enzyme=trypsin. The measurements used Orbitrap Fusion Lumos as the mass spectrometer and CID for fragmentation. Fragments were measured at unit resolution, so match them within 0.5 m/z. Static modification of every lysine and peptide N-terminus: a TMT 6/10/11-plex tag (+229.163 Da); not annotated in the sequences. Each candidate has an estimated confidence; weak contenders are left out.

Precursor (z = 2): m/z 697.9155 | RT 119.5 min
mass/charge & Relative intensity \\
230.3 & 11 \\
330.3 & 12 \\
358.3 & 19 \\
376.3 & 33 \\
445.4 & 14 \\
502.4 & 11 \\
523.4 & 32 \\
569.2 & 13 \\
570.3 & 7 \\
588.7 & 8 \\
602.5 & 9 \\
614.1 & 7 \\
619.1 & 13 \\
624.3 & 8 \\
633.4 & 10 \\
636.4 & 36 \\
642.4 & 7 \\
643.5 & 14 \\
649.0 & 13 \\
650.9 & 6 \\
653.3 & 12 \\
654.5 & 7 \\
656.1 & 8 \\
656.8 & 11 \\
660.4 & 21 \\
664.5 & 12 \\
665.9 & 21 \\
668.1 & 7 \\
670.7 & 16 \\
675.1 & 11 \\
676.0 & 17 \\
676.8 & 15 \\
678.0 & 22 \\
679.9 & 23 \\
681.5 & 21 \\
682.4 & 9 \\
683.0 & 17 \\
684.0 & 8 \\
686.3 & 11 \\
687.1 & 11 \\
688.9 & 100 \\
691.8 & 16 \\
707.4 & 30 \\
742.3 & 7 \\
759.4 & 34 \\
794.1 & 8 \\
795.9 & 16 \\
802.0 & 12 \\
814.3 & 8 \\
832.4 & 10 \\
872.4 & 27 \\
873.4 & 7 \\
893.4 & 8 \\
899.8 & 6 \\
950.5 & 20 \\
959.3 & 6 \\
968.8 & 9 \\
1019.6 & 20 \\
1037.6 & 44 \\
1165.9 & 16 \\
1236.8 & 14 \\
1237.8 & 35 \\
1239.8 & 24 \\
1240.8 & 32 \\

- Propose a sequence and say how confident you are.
  QSGWALFK 99%

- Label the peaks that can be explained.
  - 688.9: parent-H2O 2+
- 1037.6: y7
- 636.4: y3
- 759.4: b5
- 376.3: y1
- 523.4: y2
- 707.4: y4
- 872.4: b6
- 950.5: y6
- 1019.6: b7
- 358.3: b1 or y1-H2O
- 445.4: b2
- 330.3: a1
- 502.4: b3
- 893.4: y5
- 873.4: b6 iso1
- 742.3: b5-NH3

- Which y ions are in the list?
  y1, y2, y3, y4, y5, y6 and y7.